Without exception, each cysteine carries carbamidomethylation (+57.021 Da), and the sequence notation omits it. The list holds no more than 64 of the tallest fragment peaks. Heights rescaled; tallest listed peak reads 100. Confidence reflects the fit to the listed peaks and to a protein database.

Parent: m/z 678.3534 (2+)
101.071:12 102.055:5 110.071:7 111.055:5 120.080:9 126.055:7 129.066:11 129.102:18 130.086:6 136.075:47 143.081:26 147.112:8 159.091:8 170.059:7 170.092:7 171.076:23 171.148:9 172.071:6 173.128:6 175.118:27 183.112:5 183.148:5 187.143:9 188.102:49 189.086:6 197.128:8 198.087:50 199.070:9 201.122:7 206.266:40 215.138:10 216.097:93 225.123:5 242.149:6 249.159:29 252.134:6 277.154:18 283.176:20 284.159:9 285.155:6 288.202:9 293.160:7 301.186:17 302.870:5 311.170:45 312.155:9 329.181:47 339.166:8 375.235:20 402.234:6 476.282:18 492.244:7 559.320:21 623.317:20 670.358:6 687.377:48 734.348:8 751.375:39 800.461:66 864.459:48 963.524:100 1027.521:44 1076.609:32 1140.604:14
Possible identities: unidentified
Observed mass: 1354.692 Da

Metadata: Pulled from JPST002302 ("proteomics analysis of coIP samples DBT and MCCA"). The analysed material came from Mus musculus. The sample: genotype: wild type; treatment: IgG control pull-down. Enzyme used for proteolysis: trypsin. Instrument and fragmentation method: Q Exactive, HCD.